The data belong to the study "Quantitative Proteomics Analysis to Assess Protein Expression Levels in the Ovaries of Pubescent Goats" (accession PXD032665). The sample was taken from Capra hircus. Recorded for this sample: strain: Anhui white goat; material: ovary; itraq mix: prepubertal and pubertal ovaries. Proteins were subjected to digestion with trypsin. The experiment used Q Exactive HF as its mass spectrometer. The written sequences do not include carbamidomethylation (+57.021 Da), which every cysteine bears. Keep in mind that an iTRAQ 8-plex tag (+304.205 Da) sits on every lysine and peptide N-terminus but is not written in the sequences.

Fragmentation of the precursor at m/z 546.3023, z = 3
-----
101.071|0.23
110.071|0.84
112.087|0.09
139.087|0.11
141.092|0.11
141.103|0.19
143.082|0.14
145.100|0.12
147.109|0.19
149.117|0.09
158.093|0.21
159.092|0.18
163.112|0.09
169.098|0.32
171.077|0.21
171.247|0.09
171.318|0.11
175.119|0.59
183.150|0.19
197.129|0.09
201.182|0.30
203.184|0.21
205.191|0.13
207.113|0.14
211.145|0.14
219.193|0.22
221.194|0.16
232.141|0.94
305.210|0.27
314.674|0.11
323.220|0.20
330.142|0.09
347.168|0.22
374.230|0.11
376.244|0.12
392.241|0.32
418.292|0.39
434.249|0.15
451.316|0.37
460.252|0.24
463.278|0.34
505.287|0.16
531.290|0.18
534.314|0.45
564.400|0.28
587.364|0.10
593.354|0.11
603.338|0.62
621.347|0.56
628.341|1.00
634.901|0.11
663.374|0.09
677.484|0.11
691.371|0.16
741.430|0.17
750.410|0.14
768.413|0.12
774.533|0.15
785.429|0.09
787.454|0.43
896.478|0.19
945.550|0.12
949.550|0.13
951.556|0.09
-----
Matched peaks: imm. Q at 101.071 | imm. R-NH3 at 112.087 | int PA-CO at 141.103 | int AA at 143.082 | y(1)-NH3 at 158.093 | int PA at 169.098 | y(1) at 175.119 | int LP-CO at 183.150 | int LP at 211.145 | y(2) at 232.141 | cleaved tag at 305.210 | y(6)++ at 314.674 | y(3)-NH3 at 330.142 | y(3) at 347.168 | b(1) at 392.241 | y(4) at 460.252 | b(2) at 463.278 | y(5) at 531.290 | b(3) at 534.314 | a(4) at 593.354 | b(4)-H2O at 603.338 | b(4) at 621.347 | y(6) at 628.341 | y(7) at 741.430 | b(5)-H2O at 750.410 | b(5) at 768.413 | b(6) at 896.478
Top hit: SAASFQLPALDGR (0.99)
Mods: only the fixed ones; Elemental formula: C65[13C]7H117N20[15N]O22; Precursor mass error: -2.2 ppm; Matched intensity: 55%; Cleavages seen: 12 of 12; Precursor neutral mass: 1635.885 Da